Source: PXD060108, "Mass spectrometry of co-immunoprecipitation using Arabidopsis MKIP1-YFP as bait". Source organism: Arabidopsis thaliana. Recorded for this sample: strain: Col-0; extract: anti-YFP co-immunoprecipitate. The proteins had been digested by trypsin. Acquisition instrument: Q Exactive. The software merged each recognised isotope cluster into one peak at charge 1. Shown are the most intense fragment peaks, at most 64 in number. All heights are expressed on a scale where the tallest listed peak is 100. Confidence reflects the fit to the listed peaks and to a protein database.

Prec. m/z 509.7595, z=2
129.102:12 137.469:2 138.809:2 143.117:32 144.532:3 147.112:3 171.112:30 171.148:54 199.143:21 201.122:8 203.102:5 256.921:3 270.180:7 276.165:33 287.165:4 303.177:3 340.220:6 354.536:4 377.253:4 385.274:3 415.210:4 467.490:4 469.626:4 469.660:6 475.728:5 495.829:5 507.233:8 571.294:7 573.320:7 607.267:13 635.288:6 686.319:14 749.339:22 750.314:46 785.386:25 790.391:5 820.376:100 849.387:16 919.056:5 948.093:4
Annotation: 276.165 (y2 +TR), 607.267 (y5 +SED), 749.339 (y7 +AA), 820.376 (y8 +A), 199.143 (b2 +VV), 270.180 (b3 +A), 171.148 (a2), 143.117 (int. VA-CO), 171.112 (int. VA)
Candidate: VVAAASEDTR, probability 0.90
Mass error: -4.6 ppm; Bond coverage: 4 of 9; Order not shown by the fragments: S6-D8, T9-R10